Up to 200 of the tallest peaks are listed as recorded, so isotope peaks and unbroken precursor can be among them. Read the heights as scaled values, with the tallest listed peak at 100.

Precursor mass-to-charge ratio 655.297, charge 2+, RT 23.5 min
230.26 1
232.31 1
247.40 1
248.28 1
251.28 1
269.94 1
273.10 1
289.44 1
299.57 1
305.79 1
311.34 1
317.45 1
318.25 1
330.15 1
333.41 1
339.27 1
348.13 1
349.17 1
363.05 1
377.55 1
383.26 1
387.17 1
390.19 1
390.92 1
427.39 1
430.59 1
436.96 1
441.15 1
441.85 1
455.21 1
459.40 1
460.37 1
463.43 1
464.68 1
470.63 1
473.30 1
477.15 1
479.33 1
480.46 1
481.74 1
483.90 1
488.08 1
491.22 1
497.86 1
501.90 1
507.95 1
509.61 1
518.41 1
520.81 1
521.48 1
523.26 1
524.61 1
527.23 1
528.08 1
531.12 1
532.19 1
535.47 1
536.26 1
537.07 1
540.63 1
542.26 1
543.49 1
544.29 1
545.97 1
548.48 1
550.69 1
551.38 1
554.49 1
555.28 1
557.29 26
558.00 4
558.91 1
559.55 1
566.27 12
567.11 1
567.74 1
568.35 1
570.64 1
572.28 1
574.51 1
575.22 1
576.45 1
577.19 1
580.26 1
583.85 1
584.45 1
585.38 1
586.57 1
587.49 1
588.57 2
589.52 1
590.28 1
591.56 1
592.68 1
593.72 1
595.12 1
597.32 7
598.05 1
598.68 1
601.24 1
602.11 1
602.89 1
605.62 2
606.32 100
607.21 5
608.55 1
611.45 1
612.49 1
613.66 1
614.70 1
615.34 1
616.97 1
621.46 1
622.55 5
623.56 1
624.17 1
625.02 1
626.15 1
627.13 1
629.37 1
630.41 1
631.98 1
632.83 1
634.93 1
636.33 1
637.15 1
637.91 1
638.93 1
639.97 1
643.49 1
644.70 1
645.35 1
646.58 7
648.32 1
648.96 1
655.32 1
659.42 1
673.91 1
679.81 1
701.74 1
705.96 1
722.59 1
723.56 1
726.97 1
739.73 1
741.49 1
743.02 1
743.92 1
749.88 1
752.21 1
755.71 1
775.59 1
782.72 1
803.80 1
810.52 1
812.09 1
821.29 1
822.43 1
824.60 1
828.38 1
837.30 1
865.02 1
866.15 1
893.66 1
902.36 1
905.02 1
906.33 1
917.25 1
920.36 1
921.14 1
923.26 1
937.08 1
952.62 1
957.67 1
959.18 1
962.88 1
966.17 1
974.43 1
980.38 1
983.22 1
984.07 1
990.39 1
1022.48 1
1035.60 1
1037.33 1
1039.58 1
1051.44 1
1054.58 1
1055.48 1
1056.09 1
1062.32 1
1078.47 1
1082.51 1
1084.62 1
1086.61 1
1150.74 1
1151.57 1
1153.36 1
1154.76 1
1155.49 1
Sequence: (tmt)-S(ph)RSLS(ph)GTGR, very weak, 30%; alternatively (tmt)-SRS(ph)LS(ph)GTGR, very weak, 25%; alternatively (tmt)-S(ph)RS(ph)LSGTGR, very weak, 20%; alternatively (tmt)-SRSLS(ph)GT(ph)GR, very weak, 10%
The peaks do not settle the modification site.
Neutral mass: 1308.579 Da
Ions assigned (first sequence):
| m/z | ion |
|---|---|
| 557.29 | y5 |
| 606.32 | p-H3PO4^2 |
| 622.55 | b3-H2O |
| 623.56 | b3-H2O isotope |
| 646.58 | p-H2O^2 |

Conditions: Material from Mus musculus was analysed. Protein cleavage by trypsin. Fragmentation by CID; spectra measured on Orbitrap Fusion. Expect fragment mass errors of up to 0.5 m/z.